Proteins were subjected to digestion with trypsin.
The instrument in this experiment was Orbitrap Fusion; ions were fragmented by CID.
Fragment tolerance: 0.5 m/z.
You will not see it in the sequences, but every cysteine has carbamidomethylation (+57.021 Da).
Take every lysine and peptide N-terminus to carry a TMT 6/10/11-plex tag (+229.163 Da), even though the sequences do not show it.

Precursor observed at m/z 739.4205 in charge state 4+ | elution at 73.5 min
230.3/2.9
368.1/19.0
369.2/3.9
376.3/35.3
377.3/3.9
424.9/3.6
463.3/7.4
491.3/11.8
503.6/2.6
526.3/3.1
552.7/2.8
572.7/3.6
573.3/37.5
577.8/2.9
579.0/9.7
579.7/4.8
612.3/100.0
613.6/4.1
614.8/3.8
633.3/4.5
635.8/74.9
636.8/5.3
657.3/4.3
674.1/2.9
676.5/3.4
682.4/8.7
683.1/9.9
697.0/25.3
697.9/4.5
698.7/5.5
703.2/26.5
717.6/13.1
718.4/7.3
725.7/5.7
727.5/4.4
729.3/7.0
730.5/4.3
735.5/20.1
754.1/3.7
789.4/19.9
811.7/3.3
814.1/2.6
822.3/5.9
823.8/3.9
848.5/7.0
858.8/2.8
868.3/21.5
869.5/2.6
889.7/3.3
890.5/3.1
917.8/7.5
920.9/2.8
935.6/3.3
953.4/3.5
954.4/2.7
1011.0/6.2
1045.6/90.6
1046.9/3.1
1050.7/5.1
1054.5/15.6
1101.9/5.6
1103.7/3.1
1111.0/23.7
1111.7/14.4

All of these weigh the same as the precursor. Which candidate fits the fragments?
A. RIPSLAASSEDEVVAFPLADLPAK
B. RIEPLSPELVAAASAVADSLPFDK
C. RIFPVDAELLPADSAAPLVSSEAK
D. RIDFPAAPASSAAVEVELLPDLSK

Answer: B

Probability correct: 0.99
Assignments:
m/z 376.3: y1 +K
m/z 491.3: y2 +D
m/z 735.5: y4 +PF
m/z 368.1: y4++
m/z 848.5: y5 +L
m/z 935.6: y6 +S
m/z 682.4: b10++
m/z 789.4: b13++ +AAA
m/z 868.3: b15++ +SA
m/z 1054.5: b19++
m/z 1111.0: b20++ +L
m/z 377.3: y1 isotope